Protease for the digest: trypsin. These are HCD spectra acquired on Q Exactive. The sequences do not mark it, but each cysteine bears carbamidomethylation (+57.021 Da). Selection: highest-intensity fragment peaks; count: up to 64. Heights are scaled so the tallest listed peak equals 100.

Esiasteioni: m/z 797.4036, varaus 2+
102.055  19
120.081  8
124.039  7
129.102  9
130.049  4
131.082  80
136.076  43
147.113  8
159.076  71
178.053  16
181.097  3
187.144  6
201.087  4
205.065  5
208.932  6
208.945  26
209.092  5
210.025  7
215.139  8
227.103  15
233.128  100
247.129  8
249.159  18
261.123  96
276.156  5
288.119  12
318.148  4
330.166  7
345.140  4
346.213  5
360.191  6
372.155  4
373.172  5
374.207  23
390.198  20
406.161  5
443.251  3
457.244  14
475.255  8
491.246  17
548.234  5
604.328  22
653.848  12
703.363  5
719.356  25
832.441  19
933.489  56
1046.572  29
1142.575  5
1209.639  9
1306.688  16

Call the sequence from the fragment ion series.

Since the precursor at m/z 797.4036 has charge 2+, its neutral mass is 1592.793 Da.

The y series is read from the C-terminus and starts from water plus a proton (19.018):
y1 147.113: +128.095 = K
y2 276.156: +129.043 = E
y3 390.198: +114.042 = N
y4 491.246: +101.048 = T
y5 604.328: +113.082 = L/I
y6 719.356: +115.028 = D
y7 832.441: +113.085 = L/I
y8 933.489: +101.048 = T
y9 1046.572: +113.083 = L/I
y10 1209.639: +163.067 = Y
y11 1306.688: +97.049 = P
Gap from the last y ion to MH+: 287.11 = a gap that may be T + W (this step gives no order)

b ions: N-terminus first, starting mass one proton (1.007):
b2 159.076: +158.069 = a gap that may be A + S, or G + T (this step gives no order)
b3 288.119: +129.043 = E
b5 548.234: +260.115 = a gap that may be L/I + M(+15.99), or P + Y (this step gives no order)

Result: <158.069>EPYLTLDLTNEK, incomplete where a mass is shown. L is written for L/I.

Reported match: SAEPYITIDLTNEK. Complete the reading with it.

158.069 = SA (calculated 158.069)
The whole peptide comes to 1592.793 Da, against 1592.793 measured.

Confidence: confident
Fragment matches:
m/z 147.11: y_1
m/z 276.16: y_2
m/z 390.20: y_3
m/z 491.25: y_4
m/z 604.33: y_5
m/z 719.36: y_6
m/z 832.44: y_7
m/z 933.49: y_8
m/z 1046.57: y_9
m/z 1209.64: y_10
m/z 1306.69: y_11
m/z 653.85: y_11^2
m/z 159.08: b_2
m/z 288.12: b_3
m/z 548.23: b_5
m/z 129.10: y_1-H2O
m/z 373.17: y_3-NH3
m/z 131.08: a_2
m/z 187.14: internal-IT-CO
m/z 201.09: internal-AE
m/z 209.09: internal-EP-H2O
m/z 215.14: internal-IT
m/z 227.10: internal-EP
m/z 233.13: internal-PY-CO
m/z 261.12: internal-PY
m/z 330.17: internal-TID
m/z 345.14: internal-TNE
m/z 374.21: internal-PYI
m/z 443.25: internal-ITID
m/z 475.26: internal-PYIT
m/z 703.36: internal-PYITID
m/z 102.06: Imm-E
m/z 136.08: Imm-Y